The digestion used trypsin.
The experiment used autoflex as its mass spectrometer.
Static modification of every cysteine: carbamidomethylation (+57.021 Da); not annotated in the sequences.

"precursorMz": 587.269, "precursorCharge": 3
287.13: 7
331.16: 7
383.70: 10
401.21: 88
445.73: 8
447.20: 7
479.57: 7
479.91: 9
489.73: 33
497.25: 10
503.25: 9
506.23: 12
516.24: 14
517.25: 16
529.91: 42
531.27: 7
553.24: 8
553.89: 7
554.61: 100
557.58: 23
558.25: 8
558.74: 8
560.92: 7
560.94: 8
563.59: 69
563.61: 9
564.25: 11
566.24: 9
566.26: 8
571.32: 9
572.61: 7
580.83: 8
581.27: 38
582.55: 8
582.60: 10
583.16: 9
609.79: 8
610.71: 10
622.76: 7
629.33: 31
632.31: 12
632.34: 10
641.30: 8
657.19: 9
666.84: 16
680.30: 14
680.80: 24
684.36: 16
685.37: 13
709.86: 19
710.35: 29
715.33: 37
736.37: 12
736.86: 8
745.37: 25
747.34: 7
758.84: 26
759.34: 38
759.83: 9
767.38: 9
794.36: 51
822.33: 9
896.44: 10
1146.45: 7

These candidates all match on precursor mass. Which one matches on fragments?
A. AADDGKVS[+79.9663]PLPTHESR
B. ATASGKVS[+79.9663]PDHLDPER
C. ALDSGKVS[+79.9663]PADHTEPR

The answer is B, ATASGKVS[+79.9663]PDHLDPER. Ion types: b and y; matched: 2 for A, 12 for B and 2 for C.

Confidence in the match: confident, 99%
Annotated peaks:
401.21 → y3
516.24 → y4
629.33 → y5
383.70 → y6^2
489.73 → y8^2
622.76 → y10^2
715.33 → y12^2
758.84 → y13^2
506.23 → y13^3
794.36 → y14^2
529.91 → y14^3
563.59 → y15^3
331.16 → b4
566.24 → b11^2
680.30 → b13^2
709.86 → y13-H3PO4^2
745.37 → y14-H3PO4^2
684.36 → b8-H3PO4
896.44 → b10-H3PO4
517.25 → b11-H3PO4^2
554.61 → precursor-H3PO4^3
581.27 → precursor-H2O^3
680.80 → b13^2 13C
759.34 → y13^2 13C